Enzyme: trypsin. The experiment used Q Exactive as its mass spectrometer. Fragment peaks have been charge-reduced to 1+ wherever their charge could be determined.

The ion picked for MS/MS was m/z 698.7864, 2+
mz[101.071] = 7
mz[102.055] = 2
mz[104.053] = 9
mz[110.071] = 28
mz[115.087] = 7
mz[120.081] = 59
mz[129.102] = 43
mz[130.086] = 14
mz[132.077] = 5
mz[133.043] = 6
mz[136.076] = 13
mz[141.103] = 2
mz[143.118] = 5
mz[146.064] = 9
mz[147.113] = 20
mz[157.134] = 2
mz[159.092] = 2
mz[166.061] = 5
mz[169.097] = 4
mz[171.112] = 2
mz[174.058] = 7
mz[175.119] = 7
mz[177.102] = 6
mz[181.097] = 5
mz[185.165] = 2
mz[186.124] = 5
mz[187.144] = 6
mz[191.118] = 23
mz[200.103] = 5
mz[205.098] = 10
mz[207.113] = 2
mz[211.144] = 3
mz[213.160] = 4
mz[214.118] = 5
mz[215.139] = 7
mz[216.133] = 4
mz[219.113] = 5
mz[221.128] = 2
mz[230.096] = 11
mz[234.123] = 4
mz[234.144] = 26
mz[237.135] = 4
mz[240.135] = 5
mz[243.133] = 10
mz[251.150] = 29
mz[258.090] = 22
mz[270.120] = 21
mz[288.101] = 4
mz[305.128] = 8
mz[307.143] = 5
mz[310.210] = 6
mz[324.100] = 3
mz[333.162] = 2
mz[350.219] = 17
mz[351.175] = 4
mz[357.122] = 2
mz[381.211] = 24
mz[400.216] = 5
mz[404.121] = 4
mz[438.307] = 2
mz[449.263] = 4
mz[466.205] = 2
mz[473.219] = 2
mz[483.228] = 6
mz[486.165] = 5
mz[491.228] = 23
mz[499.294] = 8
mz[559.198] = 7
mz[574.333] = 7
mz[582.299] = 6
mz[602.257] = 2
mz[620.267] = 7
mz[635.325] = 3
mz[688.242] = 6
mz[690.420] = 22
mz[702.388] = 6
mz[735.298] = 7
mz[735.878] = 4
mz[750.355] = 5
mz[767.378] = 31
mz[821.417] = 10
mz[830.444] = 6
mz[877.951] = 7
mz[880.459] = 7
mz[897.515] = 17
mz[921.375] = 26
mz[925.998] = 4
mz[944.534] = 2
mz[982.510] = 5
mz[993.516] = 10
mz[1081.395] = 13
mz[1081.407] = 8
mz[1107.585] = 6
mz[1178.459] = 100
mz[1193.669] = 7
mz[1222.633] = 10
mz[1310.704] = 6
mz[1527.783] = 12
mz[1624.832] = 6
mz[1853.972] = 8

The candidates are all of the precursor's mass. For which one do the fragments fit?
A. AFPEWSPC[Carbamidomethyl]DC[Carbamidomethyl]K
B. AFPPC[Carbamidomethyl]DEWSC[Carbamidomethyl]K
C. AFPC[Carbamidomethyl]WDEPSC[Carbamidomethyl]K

AFPC[Carbamidomethyl]WDEPSC[Carbamidomethyl]K, labeled C. Totals of matched b and y ions: 5 for A, 5 for B and 9 for C.

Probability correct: 99%
Explained peaks: [(147.113, "y1"), (307.143, "y2"), (491.228, "y4"), (620.267, "y5"), (735.298, "y6"), (921.375, "y7"), (1081.407, "y8"), (1178.459, "y9"), (219.113, "b2"), (129.102, "y1-H2O"), (130.086, "y1-NH3"), (473.219, "y4-H2O"), (602.257, "y5-H2O"), (191.118, "a2"), (559.198, "internal-PC[Carbamidomethyl]WD"), (688.242, "internal-PC[Carbamidomethyl]WDE"), (102.055, "E immonium"), (120.081, "F immonium"), (133.043, "C(cam) immonium"), (159.092, "W immonium")]